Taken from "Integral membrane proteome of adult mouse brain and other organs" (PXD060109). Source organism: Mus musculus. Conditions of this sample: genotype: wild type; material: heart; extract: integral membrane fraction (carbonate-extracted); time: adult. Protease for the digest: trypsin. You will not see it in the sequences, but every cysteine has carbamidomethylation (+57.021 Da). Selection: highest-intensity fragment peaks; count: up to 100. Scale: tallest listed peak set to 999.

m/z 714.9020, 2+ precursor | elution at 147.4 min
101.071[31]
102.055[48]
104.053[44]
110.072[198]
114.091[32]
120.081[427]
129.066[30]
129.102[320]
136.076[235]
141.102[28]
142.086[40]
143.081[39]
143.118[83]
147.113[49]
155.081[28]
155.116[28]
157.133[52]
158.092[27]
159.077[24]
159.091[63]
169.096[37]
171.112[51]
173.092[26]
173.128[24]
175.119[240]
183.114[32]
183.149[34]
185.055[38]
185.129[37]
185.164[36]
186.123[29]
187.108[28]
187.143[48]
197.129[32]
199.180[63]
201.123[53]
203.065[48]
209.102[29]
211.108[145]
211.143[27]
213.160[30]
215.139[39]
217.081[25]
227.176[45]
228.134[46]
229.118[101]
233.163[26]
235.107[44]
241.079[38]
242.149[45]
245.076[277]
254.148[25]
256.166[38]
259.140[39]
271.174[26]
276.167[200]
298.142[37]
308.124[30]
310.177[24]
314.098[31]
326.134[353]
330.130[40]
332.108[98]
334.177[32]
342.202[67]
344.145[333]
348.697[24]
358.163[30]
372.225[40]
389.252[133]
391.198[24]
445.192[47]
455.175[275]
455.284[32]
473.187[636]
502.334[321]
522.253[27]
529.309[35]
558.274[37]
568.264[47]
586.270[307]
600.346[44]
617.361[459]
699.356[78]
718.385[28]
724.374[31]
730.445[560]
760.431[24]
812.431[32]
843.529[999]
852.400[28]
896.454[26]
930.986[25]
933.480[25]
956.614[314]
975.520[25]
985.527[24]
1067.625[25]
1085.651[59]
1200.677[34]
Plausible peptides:
1. [Formyl]-LSDEILIDILTR (0.80)
2. LS[Formyl]DEILIDILTR (0.05)
What each peak is (first sequence):
102.055: immonium E
114.091: a1
142.086: b1
158.092: y1-17
175.119: y1
185.055: internal-SD-18
187.143: internal-LT-28
197.129: internal-LT-18
199.180: internal-IL-28
201.123: a2
203.065: internal-SD
211.108: b2-18
215.139: internal-LT
217.081: internal-DE-28
227.176: internal-IL
229.118: b2
245.076: internal-DE
259.140: y2-17
276.167: y2
314.098: internal-SDE-18
326.134: b3-18
332.108: internal-SDE
342.202: internal-LID
344.145: b3
358.163: internal-DEI
372.225: y3-17
389.252: y3
445.192: a4
455.175: b4-18
455.284: internal-ILID
473.187: b4
502.334: y4
558.274: a5
568.264: b5-18
586.270: b5
617.361: y5
699.356: b6
730.445: y6
812.431: b7
843.529: y7
956.614: y8
1085.651: y9
1200.677: y10